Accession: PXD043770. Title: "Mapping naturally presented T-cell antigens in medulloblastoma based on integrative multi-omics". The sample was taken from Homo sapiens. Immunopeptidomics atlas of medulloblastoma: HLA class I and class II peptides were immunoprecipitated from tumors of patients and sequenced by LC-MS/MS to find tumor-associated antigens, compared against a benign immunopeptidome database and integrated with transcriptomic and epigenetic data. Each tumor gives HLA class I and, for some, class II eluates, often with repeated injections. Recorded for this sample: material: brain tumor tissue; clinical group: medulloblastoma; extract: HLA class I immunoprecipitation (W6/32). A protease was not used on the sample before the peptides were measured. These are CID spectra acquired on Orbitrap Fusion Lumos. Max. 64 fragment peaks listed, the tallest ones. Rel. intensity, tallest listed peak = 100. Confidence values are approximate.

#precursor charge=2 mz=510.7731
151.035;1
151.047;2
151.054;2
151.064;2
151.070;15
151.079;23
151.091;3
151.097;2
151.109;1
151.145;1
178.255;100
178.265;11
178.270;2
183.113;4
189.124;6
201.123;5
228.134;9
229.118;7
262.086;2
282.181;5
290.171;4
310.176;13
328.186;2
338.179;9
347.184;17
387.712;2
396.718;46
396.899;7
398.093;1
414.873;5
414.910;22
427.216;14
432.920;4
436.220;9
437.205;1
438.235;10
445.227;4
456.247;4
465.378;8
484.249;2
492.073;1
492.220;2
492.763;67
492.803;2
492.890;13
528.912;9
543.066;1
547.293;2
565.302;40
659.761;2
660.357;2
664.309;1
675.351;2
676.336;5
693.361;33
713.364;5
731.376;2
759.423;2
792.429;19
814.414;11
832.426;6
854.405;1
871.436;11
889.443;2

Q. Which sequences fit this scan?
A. EVVQKM(ox)TGL
Confidence: 0.99
Runners-up: -

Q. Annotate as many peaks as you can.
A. 189.12 -> y2, 201.12 -> a2, 228.13 -> internal VQ, 229.12 -> b2, 290.17 -> y3, 310.18 -> b3-H2O, 328.19 -> b3, 338.18 -> y6-H2O^2, 347.18 -> y6^2, 387.71 -> y7-H2O^2, 396.72 -> y7^2, 436.22 -> b8-H2O^2, 437.21 -> y4, 438.24 -> b4-H2O, 445.23 -> b8^2, 456.25 -> b4, 547.29 -> y5-H2O, 565.30 -> y5, 675.35 -> y6-H2O, 676.34 -> y6-NH3, 693.36 -> y6, 713.36 -> b6-H2O, 731.38 -> b6, 792.43 -> y7, 814.41 -> b7-H2O, 832.43 -> b7, 871.44 -> b8-H2O, 889.44 -> b8

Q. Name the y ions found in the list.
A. y2, y3, y4, y5, y6 and y7.

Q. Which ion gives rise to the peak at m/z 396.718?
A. m/z 396.718 is identified as y7^2, representing the last 7 residues (VQKMTGL), charge 2+.

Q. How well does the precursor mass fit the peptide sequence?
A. Compared with the calculated m/z (510.7733), the error amounts to -0.5 ppm.

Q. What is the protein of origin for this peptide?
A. Cathepsin K (CTSK, P43235), residues 85 to 93.